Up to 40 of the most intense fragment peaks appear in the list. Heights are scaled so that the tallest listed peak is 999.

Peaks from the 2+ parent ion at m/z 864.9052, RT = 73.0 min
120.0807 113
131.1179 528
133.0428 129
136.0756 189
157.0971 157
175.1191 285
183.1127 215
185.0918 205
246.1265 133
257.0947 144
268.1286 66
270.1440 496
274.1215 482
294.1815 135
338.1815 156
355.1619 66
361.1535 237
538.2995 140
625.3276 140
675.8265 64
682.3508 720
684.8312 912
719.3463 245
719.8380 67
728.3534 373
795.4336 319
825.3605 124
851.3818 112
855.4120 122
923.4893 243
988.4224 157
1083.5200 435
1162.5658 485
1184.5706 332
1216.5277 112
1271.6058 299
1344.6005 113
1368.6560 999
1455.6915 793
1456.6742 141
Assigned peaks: 175.1191 (y1) | 338.1815 (y2) | 538.2995 (y4) | 625.3276 (y5) | 682.3508 (y6) | 795.4336 (y7) | 923.4893 (y8) | 1083.5200 (y9) | 1184.5706 (y10) | 1271.6058 (y11) | 1368.6560 (y12) | 684.8312 (y12^2) | 1455.6915 (y13) | 728.3534 (y13^2) | 274.1215 (b2) | 361.1535 (b3) | 675.8265 (y12-H2O^2) | 719.3463 (y13-H2O^2) | 719.8380 (y13-NH3^2) | 246.1265 (a2) | 157.0971 (int. SP-CO) | 185.0918 (int. SP) | 133.0428 (imm. C(cam)) | 136.0756 (imm. Y)
Candidates, best first: {"LC[Carbamidomethyl]SPSTC[Carbamidomethyl]QLGSSLYR": 0.99}
PTMs: carbamidomethylation on C2 and carbamidomethylation on C7
Molecular formula: C71H117N21O25S2
Theoretical neutral mass: 1727.7971 Da
Precursor error: -0.7 ppm
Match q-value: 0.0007
Observed mass: 1727.796 Da
Order taken from the database: L1-C2, S12-L13

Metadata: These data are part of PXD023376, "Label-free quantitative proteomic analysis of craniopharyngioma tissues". The biological material was derived from Homo sapiens. Peptides were generated by digestion with trypsin. Acquired on Q Exactive Plus with HCD.